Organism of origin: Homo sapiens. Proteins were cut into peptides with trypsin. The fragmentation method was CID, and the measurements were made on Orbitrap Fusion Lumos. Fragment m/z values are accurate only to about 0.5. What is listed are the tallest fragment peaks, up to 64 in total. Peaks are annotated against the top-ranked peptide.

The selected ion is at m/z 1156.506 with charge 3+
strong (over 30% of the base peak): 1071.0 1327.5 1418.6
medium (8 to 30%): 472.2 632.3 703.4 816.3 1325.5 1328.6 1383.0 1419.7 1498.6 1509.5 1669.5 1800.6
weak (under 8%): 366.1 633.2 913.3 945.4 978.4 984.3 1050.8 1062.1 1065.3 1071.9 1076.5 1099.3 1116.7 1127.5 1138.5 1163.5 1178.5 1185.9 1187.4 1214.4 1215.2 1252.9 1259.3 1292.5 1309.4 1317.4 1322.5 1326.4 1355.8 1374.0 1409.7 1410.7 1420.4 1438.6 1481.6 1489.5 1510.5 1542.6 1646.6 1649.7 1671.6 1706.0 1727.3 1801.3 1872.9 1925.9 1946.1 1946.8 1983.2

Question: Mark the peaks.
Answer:
* 472.2 = y4
* 632.3 = y5 +C(+57.02)
* 703.4 = y6 +A
* 816.3 = y7 +L
* 1076.5 = y9 +ME
* 1163.5 = y10 +S
* 1292.5 = y11 +E
* 1542.6 = y13 +SY
* 1671.6 = y14 +E
* 1071.0 = y19 2+
* 1127.5 = y20 2+ +L
* 913.3 = b8
* 984.3 = b9 +A
* 1099.3 = b10 +D
* 1214.4 = b11 +D
* 1327.5 = b12 +L
* 1481.6 = b14 +PG
* 1649.7 = b16 +PA
* 1925.9 = b18 +FE
* 1383.0 = b25 2+
* 1418.6 = b26 2+ +A
* 1498.6 = b27 2+ +C(+57.02)
* 1438.6 = y12-NH3
* 1669.5 = y30-NH3 2+
* 1309.4 = b12-H2O
* 1187.4 = b22-H2O 2+
* 1374.0 = b25-H2O 2+
* 1409.7 = b26-H2O 2+
* 633.2 = y5 iso1
* 1215.2 = b11 iso1
* 1328.6 = b12 iso1

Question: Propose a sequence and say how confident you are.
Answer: (+42.01)-ADGNEDLRADDLPGPAFESYESMELAC(+57.02)PAER
Probability correct: 0.99

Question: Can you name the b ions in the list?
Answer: b8, b9, b10, b11, b12, b14, b16, b18, b25, b26 and b27.

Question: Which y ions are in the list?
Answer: y4, y5, y6, y7, y9, y10, y11, y13, y14, y19 and y20.

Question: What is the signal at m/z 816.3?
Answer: Assignment for m/z 816.3: y7, i.e. the last 7 residues (LACPAER), charge 1+.

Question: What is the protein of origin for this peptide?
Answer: Kelch domain-containing protein 2 (KLHDC2, Q9Y2U9), residues 2 to 32.